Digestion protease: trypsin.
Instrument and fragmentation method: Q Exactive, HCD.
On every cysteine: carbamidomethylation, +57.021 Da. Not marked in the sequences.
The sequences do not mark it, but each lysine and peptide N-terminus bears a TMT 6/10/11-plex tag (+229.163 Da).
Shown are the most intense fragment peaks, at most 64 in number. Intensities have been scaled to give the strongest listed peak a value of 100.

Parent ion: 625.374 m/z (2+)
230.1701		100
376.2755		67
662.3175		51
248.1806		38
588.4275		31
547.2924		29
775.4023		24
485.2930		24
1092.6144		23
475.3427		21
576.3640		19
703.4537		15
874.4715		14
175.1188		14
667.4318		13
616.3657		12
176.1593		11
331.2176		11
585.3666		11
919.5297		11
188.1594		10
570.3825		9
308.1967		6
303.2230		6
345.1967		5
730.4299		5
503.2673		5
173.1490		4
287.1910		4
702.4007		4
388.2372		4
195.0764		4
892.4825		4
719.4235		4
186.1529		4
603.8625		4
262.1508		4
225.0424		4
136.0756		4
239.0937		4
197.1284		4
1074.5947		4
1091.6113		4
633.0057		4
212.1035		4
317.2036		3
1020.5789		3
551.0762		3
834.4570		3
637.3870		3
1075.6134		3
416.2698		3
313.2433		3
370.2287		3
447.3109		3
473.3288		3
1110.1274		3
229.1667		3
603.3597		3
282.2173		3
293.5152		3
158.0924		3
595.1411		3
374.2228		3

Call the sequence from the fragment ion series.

The precursor has m/z 625.374 and charge 2+, which gives a neutral mass of 1248.733 Da.

y series, read from the C-terminus, starting from water plus a proton (19.018):
y1 376.2755: +357.2577 = K(+229.16)
y2 475.3427: +99.0672 = V
y3 588.4275: +113.0848 = L/I
y4 703.4537: +115.0262 = D
y6 919.5297: +216.0760 = a gap, perhaps D + T, or E + S
How far from the last y ion to MH+? 330.21 = T with the terminal +229.16

b fragments, read from the N-terminus, starting with one proton (1.007):
b1 331.2176: +330.2103 = T with the terminal +229.16
b3 547.2924: +216.0748 = a gap, perhaps D + T, or E + S
b4 662.3175: +115.0251 = D
b5 775.4023: +113.0848 = L/I
b6 874.4715: +99.0692 = V
Subtracting water and the last b ion from MH+: 357.26 = K(+229.16)

Putting the steps together: T[gap 216.0748]DLVK. This is not a full sequence. Any L could be I.

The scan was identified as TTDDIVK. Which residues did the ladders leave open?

TD weighs 216.075, for the gap of 216.0748.
Calculated mass 1248.733 Da; observed 1248.733 Da.

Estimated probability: 0.95
Labelled peaks: 230.17: intact tag, 303.22: a1, 331.22: b1, 376.28: y1, 475.34: y2, 547.29: b3, 588.43: y3, 616.37: precursor-H2O++, 662.32: b4, 703.45: y4, 775.40: b5, 874.47: b6, 919.53: y6